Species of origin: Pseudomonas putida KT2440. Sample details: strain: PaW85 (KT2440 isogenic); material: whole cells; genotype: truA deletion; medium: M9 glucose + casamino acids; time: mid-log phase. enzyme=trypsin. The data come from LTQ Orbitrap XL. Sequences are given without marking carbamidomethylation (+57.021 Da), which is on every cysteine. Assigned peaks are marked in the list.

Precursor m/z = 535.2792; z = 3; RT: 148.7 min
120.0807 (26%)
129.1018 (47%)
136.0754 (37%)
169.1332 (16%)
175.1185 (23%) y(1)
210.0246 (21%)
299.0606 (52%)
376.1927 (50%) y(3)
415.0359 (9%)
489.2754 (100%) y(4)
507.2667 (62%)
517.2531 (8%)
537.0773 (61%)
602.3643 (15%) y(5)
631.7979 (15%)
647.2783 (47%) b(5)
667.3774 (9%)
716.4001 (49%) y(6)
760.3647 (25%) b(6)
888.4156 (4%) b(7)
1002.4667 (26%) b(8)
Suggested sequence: TERMELQNLLNSR 0.99
Chemical formula: C65H114N22O23S; Error: +0.6 ppm; Intensity explained: 48%; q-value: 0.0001; Protein match: Membrane-bound lytic murein transglycosylase (PP_4798, Q88DM7); Protein's organism: Pseudomonas putida; Precursor neutral mass: 1602.816 Da; Stretches of unproven order: T1-E5, N11-S12